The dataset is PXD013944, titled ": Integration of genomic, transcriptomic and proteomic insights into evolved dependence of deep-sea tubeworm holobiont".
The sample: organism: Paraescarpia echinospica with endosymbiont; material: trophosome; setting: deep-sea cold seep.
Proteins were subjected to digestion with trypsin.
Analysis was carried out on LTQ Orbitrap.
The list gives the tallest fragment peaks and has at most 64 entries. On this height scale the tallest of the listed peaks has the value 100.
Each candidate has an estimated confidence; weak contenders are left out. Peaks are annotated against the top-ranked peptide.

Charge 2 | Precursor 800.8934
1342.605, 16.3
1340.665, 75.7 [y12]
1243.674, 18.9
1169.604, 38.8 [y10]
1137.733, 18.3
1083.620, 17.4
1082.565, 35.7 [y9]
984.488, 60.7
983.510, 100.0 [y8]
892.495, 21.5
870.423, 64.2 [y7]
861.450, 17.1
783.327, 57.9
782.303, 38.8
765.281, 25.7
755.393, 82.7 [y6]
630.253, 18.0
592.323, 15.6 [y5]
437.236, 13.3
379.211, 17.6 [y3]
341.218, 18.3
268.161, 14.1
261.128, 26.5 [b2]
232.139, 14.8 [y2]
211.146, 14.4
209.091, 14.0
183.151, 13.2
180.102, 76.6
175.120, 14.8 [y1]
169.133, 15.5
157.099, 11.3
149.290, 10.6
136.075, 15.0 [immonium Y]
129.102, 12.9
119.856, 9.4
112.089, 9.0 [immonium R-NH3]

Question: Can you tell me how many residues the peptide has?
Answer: Residues: 14.

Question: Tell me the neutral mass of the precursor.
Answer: Evaluating 2 × (m/z − 1.00728) gives 1599.772 Da.

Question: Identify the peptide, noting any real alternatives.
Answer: LM[+15.9949]GNSVLDYNVFGR
ID confidence: 99%
Could also be: nothing close

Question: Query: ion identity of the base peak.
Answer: That peak, m/z 983.510, is y8: the last 8 residues (LDYNVFGR), charge 1+.

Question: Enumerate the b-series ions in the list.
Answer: b2.